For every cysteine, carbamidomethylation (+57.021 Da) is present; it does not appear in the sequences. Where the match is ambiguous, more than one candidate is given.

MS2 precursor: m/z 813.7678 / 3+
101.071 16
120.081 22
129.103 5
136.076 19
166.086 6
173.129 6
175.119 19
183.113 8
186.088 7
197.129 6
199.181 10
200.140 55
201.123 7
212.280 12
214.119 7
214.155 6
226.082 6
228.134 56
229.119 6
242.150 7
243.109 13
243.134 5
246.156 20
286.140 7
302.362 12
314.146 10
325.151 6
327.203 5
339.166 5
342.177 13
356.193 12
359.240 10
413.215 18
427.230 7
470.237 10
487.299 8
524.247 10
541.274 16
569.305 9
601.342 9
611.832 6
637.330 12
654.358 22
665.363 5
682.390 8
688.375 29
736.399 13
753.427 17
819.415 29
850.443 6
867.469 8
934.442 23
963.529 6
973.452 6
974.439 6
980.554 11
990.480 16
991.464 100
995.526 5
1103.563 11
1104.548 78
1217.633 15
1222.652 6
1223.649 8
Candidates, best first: {"NLNAQIVNLNQIIGN[+0.9840]MSNQIAR": "99%"}
Modifications: deamidation on N15
Elemental formula: C102H175N33O34S
Intensity explained: 79%
Observed mass: 2438.282 Da
Stretches of unproven order: N1-L2, N10-Q11
Matched peaks: y9 = 991.46, y10 = 1104.55, b2 = 228.13, a2 = 200.14, y6 = 688.38, y7 = 819.42, y8 = 934.44, b6 = 654.36, y2 = 246.16, y1 = 175.12, b4 = 413.22, b7 = 753.43, b5 = 541.27, immonium Q = 101.07, y11 = 1217.63, b7-NH3 = 736.40, internal NQ = 243.11, b3 = 342.18, b6-NH3 = 637.33, internal LNQ = 356.19, b9 = 980.55, b5-NH3 = 524.25, internal NLNQ = 470.24, internal NAQ = 314.15, y3 = 359.24, y5 = 601.34, y4 = 487.30, b8 = 867.47, b11 isotope = 1223.65, internal NA = 186.09, internal IGN[+0.9840] = 286.14, internal QI = 242.15, internal LNAQ = 427.23, internal VN = 214.12, y9-NH3 = 974.44, b11 = 1222.65, b8-NH3 = 850.44, b9-NH3 = 963.53, y9-H2O = 973.45, b3-NH3 = 325.15, internal QI-CO = 214.16, internal IVN = 327.20

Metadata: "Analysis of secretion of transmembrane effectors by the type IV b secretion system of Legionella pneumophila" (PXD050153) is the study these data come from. The sample was taken from Legionella pneumophila. Enzymatic digestion was performed using trypsin. Instrument: Q Exactive (fragmentation by HCD).